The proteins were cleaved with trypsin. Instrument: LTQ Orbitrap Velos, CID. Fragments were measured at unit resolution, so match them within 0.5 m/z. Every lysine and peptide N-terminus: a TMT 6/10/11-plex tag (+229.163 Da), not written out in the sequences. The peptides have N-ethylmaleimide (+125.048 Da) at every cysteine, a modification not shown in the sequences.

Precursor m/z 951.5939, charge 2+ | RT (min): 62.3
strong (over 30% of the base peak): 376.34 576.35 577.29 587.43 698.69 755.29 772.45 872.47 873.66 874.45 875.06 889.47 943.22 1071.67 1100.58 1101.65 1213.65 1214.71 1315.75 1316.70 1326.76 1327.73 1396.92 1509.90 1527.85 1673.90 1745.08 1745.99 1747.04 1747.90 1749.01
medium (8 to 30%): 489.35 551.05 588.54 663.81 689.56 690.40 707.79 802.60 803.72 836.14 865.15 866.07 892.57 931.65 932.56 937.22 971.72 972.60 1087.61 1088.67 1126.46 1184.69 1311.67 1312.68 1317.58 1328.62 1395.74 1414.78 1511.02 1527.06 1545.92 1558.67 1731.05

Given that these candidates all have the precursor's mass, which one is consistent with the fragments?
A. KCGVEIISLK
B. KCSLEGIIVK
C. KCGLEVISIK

Answer: A

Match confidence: very high, 99%
Ions assigned: b3 (872.47), y1 (376.34), y3 (576.35), b7 (1326.76), b5 (1100.58), b6 (1213.65), b1 (587.43), y9 (1315.75), y5 (802.60), b5^2 (551.05), y2 (489.35), y4 (689.56), y6 (931.65), b1 iso1 (588.54), y8 (1087.61), b4 (971.72), b8-H2O (1395.74)